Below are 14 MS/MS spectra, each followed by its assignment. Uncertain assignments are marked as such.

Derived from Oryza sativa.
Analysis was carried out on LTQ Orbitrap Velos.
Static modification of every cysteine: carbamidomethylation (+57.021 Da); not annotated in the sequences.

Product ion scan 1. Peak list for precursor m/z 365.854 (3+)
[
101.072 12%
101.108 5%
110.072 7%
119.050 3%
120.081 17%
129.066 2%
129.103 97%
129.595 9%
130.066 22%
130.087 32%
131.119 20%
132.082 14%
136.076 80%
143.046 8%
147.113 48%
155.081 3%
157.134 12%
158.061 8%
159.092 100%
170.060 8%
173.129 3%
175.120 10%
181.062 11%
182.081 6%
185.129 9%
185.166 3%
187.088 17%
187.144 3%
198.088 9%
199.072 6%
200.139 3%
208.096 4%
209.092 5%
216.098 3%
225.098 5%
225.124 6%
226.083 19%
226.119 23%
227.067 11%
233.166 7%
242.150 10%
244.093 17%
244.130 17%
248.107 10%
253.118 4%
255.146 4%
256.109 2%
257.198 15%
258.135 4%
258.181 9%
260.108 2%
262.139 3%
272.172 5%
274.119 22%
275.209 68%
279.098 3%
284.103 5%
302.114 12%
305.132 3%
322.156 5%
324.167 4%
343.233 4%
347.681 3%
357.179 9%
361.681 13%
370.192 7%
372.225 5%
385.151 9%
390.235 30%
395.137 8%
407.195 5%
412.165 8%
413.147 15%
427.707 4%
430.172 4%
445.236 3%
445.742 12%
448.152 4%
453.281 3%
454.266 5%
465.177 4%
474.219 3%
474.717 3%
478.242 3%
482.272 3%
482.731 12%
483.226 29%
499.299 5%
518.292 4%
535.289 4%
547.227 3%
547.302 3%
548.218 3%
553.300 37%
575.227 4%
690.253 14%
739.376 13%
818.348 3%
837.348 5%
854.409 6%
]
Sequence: unknown

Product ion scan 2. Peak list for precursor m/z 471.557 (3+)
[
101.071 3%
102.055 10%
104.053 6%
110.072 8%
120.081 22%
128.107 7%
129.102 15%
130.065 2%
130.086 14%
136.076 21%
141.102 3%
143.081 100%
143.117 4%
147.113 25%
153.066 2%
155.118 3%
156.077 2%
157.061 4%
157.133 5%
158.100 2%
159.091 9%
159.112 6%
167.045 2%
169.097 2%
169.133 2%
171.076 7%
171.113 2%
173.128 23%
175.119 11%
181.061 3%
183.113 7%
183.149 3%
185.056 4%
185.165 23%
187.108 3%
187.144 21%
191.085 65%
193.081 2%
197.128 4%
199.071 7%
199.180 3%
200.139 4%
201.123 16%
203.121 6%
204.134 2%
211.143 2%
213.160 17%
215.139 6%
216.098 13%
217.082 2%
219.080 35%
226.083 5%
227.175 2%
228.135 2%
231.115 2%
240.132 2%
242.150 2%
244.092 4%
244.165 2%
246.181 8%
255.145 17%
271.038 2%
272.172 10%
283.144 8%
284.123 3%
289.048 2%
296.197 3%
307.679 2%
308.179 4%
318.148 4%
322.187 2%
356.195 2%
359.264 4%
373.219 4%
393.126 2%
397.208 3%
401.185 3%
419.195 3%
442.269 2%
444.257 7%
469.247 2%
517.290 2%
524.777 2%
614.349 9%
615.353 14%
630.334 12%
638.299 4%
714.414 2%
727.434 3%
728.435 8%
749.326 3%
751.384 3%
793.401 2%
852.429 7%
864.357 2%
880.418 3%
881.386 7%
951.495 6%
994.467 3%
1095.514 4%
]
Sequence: not identified

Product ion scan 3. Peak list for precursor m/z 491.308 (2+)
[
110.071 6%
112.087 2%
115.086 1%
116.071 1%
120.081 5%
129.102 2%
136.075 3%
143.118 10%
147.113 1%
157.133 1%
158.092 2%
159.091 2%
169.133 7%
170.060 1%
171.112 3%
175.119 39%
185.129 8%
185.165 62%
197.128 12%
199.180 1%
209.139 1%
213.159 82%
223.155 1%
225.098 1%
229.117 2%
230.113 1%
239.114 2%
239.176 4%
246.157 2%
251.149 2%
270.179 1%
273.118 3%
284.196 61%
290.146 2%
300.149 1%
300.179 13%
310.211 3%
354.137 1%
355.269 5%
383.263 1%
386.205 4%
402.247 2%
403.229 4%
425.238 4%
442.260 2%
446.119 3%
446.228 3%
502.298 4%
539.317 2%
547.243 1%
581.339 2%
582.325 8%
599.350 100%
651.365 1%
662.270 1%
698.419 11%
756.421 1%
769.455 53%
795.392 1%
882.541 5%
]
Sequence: LK[Acetyl]VPLVDR (very likely); [Acetyl]-LKVPLVDR (long shot)
Modified residues: acetylation on K2
Calculated mass: 980.6019 Da
Residues the ladder does not order: L1-K2, L5-V6
Explained peaks for the first candidate:
| m/z | ion |
|---|---|
| 599.350 | y(5) |
| 213.159 | LV internal |
| 185.165 | LV-CO internal |
| 284.196 | b(2) |
| 175.119 | y(1) |
| 300.179 | y(5)++ |
| 197.128 | VP internal |
| 698.419 | y(6) |
| 143.118 | imm. K(ac) |
| 582.325 | y(5)-NH3 |
| 169.133 | VP-CO internal |
| 355.269 | a(3) |
| 502.298 | y(4) |
| 425.238 | PLVD internal |
| 310.211 | VPL internal |
| 273.118 | y(2)-NH3 |
| 290.146 | y(2) |
| 581.339 | y(5)-H2O |
| 158.092 | y(1)-NH3 |
| 112.087 | imm. R-NH3 |
| 383.263 | b(3) |
| 270.179 | K[Acetyl]V internal |

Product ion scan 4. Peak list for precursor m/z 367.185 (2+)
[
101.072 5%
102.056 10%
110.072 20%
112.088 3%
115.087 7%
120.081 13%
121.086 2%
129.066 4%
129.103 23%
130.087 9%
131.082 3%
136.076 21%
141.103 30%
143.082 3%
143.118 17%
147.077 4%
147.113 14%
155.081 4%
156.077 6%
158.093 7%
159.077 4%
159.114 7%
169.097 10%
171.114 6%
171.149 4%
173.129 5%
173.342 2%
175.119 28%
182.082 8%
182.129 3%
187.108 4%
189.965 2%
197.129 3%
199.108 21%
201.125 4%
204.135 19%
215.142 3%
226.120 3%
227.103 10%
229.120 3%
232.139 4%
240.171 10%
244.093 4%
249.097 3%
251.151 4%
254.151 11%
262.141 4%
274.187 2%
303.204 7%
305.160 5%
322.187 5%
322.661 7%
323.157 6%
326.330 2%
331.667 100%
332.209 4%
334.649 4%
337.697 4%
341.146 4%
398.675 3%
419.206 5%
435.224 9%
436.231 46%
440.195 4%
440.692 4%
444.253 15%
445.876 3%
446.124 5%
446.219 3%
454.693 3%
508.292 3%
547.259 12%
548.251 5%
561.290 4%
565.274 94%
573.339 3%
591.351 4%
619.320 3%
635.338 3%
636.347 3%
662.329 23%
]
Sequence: APDM[Oxidation]VGK (near certain)
Modified residues: oxidation on M4
Calculated mass: 732.3476 Da
Residues the ladder does not order: D3-M4
Explained peaks:
| m/z | ion |
|---|---|
| 331.667 | y(6)++ |
| 565.274 | y(5) |
| 141.103 | a(2) |
| 129.103 | y(1)-H2O |
| 662.329 | y(6) |
| 204.135 | y(2) |
| 147.113 | y(1) |
| 547.259 | y(5)-H2O |
| 169.097 | b(2) |
| 130.087 | y(1)-NH3 |
| 322.661 | y(6)-H2O++ |
| 303.204 | y(3) |
| 323.157 | y(6)-NH3++ |
| 548.251 | y(5)-NH3 |
| 187.108 | y(2)-NH3 |

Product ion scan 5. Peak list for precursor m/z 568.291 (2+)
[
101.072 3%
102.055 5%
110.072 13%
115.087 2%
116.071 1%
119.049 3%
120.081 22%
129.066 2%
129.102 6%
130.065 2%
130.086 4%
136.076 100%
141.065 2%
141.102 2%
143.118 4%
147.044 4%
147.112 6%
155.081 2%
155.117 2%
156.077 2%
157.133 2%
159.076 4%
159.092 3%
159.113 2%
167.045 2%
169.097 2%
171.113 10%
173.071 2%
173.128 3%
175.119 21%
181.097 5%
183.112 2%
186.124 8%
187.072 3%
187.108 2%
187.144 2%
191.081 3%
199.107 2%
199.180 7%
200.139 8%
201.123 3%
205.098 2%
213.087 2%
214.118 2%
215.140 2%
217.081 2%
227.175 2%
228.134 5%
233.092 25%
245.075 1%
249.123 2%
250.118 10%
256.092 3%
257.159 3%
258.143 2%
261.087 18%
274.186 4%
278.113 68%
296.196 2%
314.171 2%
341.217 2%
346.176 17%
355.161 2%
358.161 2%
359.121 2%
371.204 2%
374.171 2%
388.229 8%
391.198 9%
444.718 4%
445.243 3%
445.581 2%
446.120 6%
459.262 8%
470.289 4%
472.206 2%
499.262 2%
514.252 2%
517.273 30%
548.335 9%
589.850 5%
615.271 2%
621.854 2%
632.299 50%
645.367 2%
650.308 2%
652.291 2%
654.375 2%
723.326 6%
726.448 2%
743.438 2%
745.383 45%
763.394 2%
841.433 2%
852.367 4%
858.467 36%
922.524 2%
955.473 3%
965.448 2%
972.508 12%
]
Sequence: K[Acetyl]GYIDENVR (near certain)
Modified residues: acetylation on K1
Calculated mass: 1134.5669 Da
Residues the ladder does not order: K1-G2
Explained peaks:
| m/z | ion |
|---|---|
| 136.076 | imm. Y |
| 632.299 | y(5) |
| 745.383 | y(6) |
| 517.273 | y(4) |
| 175.119 | y(1) |
| 391.198 | b(3) |
| 200.139 | a(2) |
| 388.229 | y(3) |
| 186.124 | NV-CO internal |
| 102.055 | imm. E |
| 228.134 | b(2) |
| 143.118 | a(1) |
| 274.186 | y(2) |
| 257.159 | y(2)-NH3 |
| 615.271 | y(5)-NH3 |
| 217.081 | DE-CO internal |
| 499.262 | y(4)-H2O |
| 371.204 | y(3)-NH3 |
| 214.118 | NV internal |
| 472.206 | IDEN internal |
| 374.171 | b(3)-NH3 |
| 358.161 | IDE internal |
| 359.121 | DEN internal |
| 245.075 | DE internal |

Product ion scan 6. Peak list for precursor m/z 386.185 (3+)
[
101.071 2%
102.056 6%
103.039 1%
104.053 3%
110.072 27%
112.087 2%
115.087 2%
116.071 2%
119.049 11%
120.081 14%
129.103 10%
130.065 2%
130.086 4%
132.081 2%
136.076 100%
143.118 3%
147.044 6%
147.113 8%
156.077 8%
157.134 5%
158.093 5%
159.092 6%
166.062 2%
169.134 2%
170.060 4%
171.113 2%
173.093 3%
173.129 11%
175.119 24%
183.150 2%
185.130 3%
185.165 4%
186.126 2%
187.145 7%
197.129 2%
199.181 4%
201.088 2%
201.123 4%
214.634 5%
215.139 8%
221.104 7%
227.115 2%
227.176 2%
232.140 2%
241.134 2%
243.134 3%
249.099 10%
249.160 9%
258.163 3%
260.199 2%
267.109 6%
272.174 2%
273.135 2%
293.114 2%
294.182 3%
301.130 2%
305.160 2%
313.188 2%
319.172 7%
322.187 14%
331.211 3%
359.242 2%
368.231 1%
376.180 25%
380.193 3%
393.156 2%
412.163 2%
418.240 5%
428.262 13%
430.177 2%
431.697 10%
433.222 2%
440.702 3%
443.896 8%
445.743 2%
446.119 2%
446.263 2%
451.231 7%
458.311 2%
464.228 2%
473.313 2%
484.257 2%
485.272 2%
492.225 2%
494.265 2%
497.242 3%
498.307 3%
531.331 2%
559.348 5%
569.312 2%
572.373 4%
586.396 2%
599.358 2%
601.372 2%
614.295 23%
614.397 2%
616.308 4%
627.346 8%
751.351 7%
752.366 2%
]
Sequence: unknown

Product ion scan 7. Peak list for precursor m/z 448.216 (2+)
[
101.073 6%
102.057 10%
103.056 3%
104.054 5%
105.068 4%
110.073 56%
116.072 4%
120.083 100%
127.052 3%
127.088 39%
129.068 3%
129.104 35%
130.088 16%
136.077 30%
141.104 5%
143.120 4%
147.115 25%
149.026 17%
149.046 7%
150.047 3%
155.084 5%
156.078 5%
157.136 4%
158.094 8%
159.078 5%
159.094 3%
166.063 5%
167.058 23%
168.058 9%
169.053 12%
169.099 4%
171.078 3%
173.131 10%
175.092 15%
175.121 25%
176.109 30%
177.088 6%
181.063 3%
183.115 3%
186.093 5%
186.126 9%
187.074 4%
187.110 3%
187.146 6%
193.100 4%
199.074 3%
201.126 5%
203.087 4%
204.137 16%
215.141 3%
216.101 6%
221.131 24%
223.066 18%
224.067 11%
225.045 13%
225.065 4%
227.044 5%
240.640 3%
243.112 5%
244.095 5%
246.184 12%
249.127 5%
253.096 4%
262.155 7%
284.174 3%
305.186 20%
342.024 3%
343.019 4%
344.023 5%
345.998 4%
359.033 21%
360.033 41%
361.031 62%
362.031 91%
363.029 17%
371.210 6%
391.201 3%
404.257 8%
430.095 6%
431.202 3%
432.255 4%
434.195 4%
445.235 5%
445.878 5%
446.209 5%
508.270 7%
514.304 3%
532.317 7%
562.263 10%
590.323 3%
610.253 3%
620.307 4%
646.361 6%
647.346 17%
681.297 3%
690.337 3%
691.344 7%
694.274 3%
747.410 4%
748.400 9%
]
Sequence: unidentified

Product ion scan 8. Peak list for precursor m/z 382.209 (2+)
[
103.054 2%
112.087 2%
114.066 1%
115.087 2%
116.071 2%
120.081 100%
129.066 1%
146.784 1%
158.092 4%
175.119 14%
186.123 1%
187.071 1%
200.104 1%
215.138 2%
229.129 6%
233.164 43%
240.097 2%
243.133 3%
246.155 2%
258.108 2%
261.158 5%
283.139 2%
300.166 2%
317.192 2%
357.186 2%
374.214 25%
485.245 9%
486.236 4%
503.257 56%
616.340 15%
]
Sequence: unidentified

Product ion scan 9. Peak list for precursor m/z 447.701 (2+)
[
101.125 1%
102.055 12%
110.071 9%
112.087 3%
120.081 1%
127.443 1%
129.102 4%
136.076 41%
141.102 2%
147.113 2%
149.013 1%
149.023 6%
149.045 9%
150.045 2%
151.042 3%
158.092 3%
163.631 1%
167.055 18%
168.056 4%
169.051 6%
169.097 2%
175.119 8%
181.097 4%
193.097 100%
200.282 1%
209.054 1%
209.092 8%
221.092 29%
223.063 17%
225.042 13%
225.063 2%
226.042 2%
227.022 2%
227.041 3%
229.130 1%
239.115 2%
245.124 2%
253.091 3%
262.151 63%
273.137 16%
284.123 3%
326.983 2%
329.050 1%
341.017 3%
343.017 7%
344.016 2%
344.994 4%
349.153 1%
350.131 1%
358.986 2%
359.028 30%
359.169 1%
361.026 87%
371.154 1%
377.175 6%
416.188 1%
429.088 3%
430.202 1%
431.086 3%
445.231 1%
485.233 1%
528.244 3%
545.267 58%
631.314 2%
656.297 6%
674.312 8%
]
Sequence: AM[Oxidation]EPWSR picked at isotope +2 (near certain)
Modified residues: oxidation on M2
Calculated mass: 891.3909 Da
Residues the ladder does not order: A1-M2, P4-W5
Explained peaks:
| m/z | ion |
|---|---|
| 262.151 | y(2) |
| 545.267 | y(4) |
| 273.137 | y(4)++ |
| 102.055 | imm. E |
| 175.119 | y(1) |
| 674.312 | y(5) |
| 656.297 | y(5)-H2O |
| 284.123 | b(3)-CH4SO |
| 158.092 | y(1)-NH3 |
| 112.087 | imm. R-NH3 |
| 528.244 | y(4)-NH3 |
| 245.124 | y(2)-NH3 |
| 430.202 | y(3)-H2O |

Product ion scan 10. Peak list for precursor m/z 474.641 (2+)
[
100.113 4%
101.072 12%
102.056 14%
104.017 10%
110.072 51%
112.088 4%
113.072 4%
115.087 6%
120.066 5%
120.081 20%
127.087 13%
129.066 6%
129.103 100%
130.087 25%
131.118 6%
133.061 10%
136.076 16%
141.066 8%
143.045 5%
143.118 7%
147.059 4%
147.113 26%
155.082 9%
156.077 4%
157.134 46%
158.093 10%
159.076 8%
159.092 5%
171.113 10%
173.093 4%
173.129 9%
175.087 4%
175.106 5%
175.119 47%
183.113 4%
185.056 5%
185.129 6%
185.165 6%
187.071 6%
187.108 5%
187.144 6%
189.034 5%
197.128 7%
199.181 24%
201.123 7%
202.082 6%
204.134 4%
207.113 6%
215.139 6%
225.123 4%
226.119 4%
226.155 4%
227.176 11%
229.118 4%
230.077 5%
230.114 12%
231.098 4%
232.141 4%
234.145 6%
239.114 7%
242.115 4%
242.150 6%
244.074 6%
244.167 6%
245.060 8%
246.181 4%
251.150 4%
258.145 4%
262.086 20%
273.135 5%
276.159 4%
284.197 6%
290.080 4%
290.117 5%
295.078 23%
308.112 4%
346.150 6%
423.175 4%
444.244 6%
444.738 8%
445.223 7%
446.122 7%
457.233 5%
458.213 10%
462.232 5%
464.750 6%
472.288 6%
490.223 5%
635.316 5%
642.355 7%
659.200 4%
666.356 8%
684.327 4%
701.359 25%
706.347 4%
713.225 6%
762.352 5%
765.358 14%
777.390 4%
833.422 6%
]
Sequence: not identified

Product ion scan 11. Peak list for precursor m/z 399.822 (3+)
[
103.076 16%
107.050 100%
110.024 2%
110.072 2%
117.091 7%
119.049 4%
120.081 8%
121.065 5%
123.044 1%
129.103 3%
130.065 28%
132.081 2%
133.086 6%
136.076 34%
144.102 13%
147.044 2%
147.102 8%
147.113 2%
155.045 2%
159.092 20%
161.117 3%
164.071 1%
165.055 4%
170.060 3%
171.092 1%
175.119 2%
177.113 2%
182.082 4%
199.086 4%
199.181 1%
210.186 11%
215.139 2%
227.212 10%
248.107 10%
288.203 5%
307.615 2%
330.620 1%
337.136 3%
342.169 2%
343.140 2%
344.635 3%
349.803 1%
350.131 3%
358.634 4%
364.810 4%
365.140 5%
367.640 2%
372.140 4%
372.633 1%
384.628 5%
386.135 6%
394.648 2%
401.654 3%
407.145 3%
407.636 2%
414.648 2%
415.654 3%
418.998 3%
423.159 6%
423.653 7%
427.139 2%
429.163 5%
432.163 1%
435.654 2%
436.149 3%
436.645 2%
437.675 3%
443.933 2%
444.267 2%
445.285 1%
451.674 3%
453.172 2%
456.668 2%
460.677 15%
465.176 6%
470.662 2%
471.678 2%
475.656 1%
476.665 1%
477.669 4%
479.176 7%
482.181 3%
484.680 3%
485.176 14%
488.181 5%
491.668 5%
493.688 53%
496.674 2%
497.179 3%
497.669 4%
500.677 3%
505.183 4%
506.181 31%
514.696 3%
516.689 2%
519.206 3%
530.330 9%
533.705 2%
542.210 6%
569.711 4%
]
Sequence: not identified

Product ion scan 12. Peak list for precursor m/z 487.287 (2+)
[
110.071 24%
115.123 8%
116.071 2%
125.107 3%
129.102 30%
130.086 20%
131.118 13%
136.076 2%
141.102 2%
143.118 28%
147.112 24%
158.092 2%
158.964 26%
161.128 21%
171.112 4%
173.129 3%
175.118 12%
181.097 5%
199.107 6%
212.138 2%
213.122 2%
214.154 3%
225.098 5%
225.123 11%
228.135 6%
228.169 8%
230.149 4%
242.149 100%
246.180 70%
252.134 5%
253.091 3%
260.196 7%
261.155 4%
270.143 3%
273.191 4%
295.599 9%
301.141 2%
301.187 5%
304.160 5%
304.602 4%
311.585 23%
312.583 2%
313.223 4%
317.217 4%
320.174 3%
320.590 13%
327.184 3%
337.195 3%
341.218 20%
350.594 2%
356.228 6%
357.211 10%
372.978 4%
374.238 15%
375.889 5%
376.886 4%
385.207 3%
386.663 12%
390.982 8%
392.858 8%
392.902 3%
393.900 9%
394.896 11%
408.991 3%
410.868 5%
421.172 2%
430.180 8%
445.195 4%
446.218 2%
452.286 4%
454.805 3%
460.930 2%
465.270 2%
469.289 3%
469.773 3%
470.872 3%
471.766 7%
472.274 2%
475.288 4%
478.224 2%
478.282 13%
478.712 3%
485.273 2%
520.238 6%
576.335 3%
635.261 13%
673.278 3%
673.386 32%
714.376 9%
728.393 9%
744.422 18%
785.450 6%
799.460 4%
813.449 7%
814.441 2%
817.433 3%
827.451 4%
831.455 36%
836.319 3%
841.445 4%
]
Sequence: no peptide assigned

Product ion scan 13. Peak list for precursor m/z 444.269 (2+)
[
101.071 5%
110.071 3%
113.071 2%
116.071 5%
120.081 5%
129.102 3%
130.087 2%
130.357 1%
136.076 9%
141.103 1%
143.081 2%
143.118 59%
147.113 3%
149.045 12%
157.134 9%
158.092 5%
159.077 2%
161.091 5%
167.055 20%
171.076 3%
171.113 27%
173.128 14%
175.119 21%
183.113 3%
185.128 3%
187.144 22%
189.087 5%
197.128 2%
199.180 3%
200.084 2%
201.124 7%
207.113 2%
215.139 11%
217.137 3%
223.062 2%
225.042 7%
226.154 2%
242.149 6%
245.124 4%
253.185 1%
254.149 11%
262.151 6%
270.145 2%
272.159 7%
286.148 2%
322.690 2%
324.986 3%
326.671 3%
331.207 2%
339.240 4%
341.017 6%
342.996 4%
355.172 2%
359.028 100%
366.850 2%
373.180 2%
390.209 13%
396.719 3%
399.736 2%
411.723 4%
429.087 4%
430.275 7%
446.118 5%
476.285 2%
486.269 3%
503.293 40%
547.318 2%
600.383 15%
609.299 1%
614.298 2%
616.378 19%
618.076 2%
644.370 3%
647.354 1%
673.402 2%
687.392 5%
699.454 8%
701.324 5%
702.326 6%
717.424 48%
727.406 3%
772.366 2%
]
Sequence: K[Acetyl]TILQSR (likely); [Acetyl]-KTILQSR (long shot)
Explained peaks for the first candidate:
| m/z | ion |
|---|---|
| 143.118 | a(1) |
| 717.424 | y(6) |
| 503.293 | y(4) |
| 175.119 | y(1) |
| 616.378 | y(5) |
| 390.209 | y(3) |
| 254.149 | b(2)-H2O |
| 272.159 | b(2) |
| 262.151 | y(2) |
| 101.071 | imm. Q |
| 158.092 | y(1)-NH3 |
| 245.124 | y(2)-NH3 |
| 486.269 | y(4)-NH3 |
| 373.180 | y(3)-NH3 |

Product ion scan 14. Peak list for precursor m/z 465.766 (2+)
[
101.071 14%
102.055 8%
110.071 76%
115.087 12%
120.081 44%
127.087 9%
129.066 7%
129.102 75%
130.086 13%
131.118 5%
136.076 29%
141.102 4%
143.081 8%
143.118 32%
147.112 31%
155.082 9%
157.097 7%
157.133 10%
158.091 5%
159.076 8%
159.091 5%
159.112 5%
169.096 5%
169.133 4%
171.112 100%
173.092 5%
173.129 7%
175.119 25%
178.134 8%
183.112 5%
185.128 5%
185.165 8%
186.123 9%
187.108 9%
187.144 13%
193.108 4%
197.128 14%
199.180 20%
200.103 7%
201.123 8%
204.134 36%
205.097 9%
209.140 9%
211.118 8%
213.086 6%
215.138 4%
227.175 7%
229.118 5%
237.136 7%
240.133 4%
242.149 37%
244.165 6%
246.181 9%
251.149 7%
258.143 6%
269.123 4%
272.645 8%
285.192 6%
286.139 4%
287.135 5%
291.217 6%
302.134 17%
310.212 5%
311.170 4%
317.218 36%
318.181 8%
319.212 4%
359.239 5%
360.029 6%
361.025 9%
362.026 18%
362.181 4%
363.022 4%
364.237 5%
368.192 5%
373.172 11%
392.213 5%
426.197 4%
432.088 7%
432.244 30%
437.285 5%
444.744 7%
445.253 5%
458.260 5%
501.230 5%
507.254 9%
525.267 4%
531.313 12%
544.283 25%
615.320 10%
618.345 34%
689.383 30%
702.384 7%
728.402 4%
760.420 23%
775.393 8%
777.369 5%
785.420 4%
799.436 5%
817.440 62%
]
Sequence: K[Acetyl]AKEVEGK (very likely)
Modified residues: acetylation on K1
Calculated mass: 929.5182 Da
Residues the ladder does not order: K3-E4, V5-E6
Explained peaks:
| m/z | ion |
|---|---|
| 129.102 | y(1)-H2O |
| 242.149 | b(2) |
| 204.134 | y(2) |
| 143.118 | a(1) |
| 147.112 | y(1) |
| 432.244 | y(4) |
| 689.383 | y(6) |
| 760.420 | y(7) |
| 130.086 | y(1)-NH3 |
| 187.108 | y(2)-NH3 |
| 186.123 | y(2)-H2O |
| 102.055 | imm. E |
| 286.139 | VEG internal |